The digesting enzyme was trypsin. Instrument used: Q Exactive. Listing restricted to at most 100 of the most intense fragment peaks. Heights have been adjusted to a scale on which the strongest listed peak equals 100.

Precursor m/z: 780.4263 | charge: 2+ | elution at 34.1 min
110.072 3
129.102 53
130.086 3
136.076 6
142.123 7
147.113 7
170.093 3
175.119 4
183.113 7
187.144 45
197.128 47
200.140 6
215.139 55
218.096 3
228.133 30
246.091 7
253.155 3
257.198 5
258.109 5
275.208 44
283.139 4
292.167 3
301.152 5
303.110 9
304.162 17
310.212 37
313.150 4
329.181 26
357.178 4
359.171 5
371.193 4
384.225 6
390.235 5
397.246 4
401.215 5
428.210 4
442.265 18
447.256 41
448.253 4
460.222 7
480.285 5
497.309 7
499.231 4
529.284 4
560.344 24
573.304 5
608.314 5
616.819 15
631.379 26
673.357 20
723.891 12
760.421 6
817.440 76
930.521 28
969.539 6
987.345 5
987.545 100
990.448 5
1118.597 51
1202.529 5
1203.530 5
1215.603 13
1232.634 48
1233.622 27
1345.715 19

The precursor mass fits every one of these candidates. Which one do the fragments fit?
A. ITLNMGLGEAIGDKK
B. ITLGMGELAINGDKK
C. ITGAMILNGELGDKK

Option A: ITLNMGLGEAIGDKK.

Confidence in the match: near certain
Fragment ions: y1-H2O 129.102, y1-NH3 130.086, y1 147.113, a2 187.144, b2-H2O 197.128, internal LN-CO 200.140, b2 215.139, internal NM-CO 218.096, internal LN 228.133, internal NM 246.091, y2-H2O 257.198, internal GEA 258.109, y2 275.208, internal GDK 301.152, internal NMG 303.110, b3-H2O 310.212, internal TLN 329.181, internal GLGE 357.178, internal LGEA 371.193, y3 390.235, b4 442.265, y4 447.256, internal TLNM 460.222, y5 560.344, b5 573.304, y12-NH3^2 608.314, y12^2 616.819, y6 631.379, y13^2 673.357, y14^2 723.891, y7 760.421, y8 817.440, y9 930.521, y10-H2O 969.539, y10 987.545, y11 1118.597, y12-NH3 1215.603, y12 1232.634, y13 1345.715